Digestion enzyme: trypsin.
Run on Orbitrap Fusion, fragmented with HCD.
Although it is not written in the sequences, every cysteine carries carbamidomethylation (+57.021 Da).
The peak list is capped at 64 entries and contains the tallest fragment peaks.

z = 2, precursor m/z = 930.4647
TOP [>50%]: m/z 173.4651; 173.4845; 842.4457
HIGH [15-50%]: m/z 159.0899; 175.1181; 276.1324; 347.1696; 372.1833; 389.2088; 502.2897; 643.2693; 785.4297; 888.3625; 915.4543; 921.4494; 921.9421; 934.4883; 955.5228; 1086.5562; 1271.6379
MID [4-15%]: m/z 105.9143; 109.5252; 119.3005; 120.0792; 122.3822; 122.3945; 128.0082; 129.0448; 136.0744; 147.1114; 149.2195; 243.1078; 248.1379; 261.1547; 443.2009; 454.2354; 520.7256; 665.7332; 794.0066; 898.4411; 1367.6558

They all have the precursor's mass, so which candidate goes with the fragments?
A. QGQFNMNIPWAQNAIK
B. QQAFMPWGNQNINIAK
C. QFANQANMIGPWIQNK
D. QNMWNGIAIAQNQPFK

C, namely QFANQANMIGPWIQNK. Tally of matched b and y ions: 1 for A, 1 for B, 11 for C and 2 for D.

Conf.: near certain
Ions assigned: 120.08 imm(F), 147.11 y1, 159.09 imm(W), 243.11 int. NQ, 248.14 a2, 261.15 y2, 276.13 b2, 347.17 b3, 372.18 y3-NH3, 389.21 y3, 443.20 b4-H2O, 502.29 y4, 643.27 b6-NH3, 785.43 y6, 842.45 y7, 888.36 b8-NH3, 921.45 precursor-H2O++, 921.94 precursor-NH3++, 955.52 y8, 1086.56 y9, 1271.64 y11